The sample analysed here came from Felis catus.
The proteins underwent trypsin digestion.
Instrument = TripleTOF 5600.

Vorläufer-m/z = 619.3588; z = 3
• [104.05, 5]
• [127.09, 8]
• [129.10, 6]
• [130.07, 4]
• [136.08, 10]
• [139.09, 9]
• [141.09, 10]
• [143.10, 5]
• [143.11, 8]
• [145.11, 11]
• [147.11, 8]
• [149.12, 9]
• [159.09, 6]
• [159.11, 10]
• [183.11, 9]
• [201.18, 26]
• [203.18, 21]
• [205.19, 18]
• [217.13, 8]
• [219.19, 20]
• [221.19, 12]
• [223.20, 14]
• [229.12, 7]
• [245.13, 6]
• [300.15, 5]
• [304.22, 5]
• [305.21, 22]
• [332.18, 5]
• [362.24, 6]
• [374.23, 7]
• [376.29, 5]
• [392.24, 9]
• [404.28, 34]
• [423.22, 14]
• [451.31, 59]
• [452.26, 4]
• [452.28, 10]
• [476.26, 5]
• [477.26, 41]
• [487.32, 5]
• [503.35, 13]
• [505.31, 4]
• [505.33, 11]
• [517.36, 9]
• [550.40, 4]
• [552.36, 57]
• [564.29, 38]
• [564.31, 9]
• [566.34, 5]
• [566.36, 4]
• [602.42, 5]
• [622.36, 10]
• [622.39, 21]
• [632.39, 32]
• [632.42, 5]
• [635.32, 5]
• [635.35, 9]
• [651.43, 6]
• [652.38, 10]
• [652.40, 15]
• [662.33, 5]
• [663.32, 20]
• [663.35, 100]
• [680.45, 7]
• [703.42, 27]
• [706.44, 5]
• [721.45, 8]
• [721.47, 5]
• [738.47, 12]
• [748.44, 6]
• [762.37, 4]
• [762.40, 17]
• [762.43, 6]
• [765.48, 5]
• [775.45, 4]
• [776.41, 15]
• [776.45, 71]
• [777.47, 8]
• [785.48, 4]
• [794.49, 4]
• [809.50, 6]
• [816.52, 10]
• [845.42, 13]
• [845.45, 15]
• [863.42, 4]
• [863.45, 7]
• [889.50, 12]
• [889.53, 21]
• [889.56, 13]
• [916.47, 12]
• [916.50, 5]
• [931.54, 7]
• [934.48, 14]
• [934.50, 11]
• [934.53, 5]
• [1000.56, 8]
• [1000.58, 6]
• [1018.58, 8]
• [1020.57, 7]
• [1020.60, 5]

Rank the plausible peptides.
- [iTRAQ8plex]-GDWVTALASVTK[iTRAQ8plex] | near certain, 99%

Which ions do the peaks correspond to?
663.35 = b3, 451.31 = y1, 552.36 = y2, 477.26 = b2, 305.21 = whole tag, 762.40 = b4, 845.45 = b5-18, 738.47 = y4, 916.47 = b6-18, 934.50 = b6, 635.35 = a3, 721.45 = y4-17, 863.45 = b5, 651.43 = y3, 159.09 = imm W, 362.24 = b1, 809.50 = y5

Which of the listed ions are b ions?
b1, b2, b3, b4, b5 and b6.

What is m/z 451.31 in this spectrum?
That peak, m/z 451.31, is y1: the last residue (K), charge 1+.